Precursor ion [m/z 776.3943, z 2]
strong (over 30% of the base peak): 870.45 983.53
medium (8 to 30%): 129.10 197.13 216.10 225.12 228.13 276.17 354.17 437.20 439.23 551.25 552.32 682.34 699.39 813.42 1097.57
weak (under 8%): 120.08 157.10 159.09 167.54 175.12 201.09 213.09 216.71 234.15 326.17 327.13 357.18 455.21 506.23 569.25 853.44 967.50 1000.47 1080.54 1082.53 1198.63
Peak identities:
  175.12 y1 +R
  276.17 y2 +T
  439.23 y3 +Y
  552.32 y4 +L
  699.39 y5 +F
  813.42 y6 +N
  870.45 y7 +G
  983.53 y8 +L
  1097.57 y9 +N
  1198.63 y10 +T
  225.12 b2 +(pyro)-QL
  354.17 b3 +E
  455.21 b4 +T
  569.25 b5 +N
  682.34 b6 +L
  1000.47 b9 +GNF
  1080.54 y9-NH3
  437.20 b4-H2O
  551.25 b5-H2O
  197.13 a2
  326.17 a3
  216.10 int. TN
  228.13 int. NL
  120.08 imm. F
Peptide candidates:
- (pyro)-QLETNLGNFLYTR 99%
PTMs: cyclisation to pyroglutamate on the N-terminus | Bond coverage: 11 of 12 | Observed mass: 1550.774 Da | Stretches of unproven order: Q1-L2

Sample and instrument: Species listed for the study: Spodoptera frugiperda and Trichoplusia ni. The sample: strain: High Five; material: cells; extract: tryptic peptides, high pH reversed-phase prefractionated; method: MaxQuant Andromeda peak list, HCD FTMS. For digestion, trypsin was used. Processing: isotope clusters collapsed and converted to charge 1; other peaks left as measured.